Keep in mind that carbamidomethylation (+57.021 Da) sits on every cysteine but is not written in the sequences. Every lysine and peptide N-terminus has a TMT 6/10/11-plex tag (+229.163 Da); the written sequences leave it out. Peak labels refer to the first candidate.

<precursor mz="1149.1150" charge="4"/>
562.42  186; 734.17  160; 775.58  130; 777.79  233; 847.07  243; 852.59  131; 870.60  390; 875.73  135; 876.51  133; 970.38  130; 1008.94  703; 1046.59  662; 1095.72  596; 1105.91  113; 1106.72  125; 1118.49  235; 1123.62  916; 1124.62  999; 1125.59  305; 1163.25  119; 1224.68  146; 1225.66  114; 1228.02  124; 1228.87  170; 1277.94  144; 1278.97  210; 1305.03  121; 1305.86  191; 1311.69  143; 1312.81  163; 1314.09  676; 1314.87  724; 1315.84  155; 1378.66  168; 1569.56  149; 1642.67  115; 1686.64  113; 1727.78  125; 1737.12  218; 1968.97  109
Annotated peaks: 852.59 [y6], 1123.62 [y9], 1224.68 [y10], 1311.69 [y11], 734.17 [b10(2+)], 777.79 [b11(2+)], 875.73 [b13(2+)], 1105.91 [b19(2+)], 775.58 [b20(3+)], 1228.02 [b21(2+)], 1314.09 [b23(2+)], 1106.72 [y9-NH3], 1305.03 [b23-H2O(2+)], 1225.66 [y10 M+1]
Best hit: KPHTSLTTAASPVSTSAGGIMTAPAIDIFSTPSSSNSTSK [90%]
Molecular formula: C190[13C]12H333N48[15N]3O67S
Monoisotopic mass: 4592.4252 Da
Explained intensity: 30%
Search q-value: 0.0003
Taxon: Homo sapiens
Observed mass: 4592.431 Da
Order taken from the database: K1-A10, P12-V13, S14-G19, T22-A23, P24-F29, P32-S34, S35-K40

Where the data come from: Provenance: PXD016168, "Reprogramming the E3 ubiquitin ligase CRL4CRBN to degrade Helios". The biological source of the sample is Homo sapiens. The peptides come from proteins digested with trypsin. Fragmentation: CID; instrument: Orbitrap Fusion Lumos. Fragments were measured at unit resolution, so match them within 0.5 m/z.